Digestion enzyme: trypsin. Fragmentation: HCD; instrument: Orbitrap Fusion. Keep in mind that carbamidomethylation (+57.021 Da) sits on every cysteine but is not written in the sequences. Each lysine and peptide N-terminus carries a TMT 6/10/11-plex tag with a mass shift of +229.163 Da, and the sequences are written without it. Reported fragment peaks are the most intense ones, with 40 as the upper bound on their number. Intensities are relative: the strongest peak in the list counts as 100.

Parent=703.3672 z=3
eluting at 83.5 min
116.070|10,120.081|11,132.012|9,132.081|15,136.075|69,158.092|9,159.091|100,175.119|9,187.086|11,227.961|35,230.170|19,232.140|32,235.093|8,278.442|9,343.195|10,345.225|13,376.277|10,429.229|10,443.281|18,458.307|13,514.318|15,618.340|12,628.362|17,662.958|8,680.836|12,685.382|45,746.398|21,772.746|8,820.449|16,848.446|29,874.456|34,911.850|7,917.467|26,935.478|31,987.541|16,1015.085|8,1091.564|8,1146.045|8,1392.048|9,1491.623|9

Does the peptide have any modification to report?
No, none.

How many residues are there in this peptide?
Residue count: 16.

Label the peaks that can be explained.
175.119  y_1+ +R
232.140  y_2+ +G
345.225  y_3+ +I
458.307  y_4+ +L
618.340  y_5+ +C
746.398  y_6+ +Q
874.456  y_7+ +Q
987.541  y_8+ +L
443.281  b_2+ +VN
514.318  b_3+ +A
628.362  b_4+ +N
685.382  b_5+ +G
848.446  b_6+ +Y
935.478  b_7+ +S
158.092  y_1-NH3+
917.467  b_7-H2O+
820.449  a_6+
136.075  immonium Y
159.091  immonium W
230.170  whole tag

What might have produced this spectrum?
{"VNANGYSWLQQCLIGR": "99%"}

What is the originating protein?
GH17623p (CG3364, Q7K332), residues 114 to 129.

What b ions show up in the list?
b2, b3, b4, b5, b6 and b7.

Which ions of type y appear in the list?
y1, y2, y3, y4, y5, y6, y7 and y8.

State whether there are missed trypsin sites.
None were missed.